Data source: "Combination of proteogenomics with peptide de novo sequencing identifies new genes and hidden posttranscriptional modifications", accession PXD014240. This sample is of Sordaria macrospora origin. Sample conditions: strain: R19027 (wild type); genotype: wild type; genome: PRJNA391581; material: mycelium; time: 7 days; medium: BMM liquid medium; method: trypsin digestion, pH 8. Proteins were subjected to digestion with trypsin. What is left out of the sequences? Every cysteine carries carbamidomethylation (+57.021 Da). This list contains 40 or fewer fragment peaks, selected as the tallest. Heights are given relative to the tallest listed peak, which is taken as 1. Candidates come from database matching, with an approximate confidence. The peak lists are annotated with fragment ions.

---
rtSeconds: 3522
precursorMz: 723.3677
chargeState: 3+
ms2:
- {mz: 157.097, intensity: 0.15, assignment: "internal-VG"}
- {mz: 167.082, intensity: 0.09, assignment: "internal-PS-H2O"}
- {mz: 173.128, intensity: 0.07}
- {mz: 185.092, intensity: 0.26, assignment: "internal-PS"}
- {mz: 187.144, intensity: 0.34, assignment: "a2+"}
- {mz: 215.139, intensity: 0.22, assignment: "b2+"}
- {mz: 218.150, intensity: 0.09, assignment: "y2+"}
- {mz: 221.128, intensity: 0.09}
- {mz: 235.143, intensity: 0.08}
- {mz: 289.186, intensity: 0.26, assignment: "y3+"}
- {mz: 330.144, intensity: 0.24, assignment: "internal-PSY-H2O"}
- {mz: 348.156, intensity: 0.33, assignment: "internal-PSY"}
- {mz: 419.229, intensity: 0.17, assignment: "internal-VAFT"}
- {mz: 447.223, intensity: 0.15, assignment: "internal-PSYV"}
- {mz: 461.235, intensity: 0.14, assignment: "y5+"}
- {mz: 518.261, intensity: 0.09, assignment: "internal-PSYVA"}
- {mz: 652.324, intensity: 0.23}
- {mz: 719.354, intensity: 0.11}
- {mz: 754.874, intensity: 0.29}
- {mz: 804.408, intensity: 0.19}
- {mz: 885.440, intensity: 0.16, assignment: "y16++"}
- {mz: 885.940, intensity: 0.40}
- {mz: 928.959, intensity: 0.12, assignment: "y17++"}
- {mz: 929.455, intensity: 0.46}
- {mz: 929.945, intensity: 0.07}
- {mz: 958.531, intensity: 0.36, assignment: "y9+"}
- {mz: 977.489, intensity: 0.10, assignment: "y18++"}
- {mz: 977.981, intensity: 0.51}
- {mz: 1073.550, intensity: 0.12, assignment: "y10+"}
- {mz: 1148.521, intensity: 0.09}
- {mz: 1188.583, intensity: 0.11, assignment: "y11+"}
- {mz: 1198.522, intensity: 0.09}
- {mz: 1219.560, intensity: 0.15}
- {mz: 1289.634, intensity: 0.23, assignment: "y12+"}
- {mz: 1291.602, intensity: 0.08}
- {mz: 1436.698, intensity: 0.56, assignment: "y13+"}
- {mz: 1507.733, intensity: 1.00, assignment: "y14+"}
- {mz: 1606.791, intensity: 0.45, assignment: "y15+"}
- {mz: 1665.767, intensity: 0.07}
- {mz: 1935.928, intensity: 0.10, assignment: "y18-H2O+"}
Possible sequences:
#1 ITPSYVAFTDDERLVGDAAK (firm, 99%)
Modifications: none; Formula: C96H150N24O33; Calculated mass: 2167.0797 Da; Error: +0.7 ppm; Matched intensity: 66%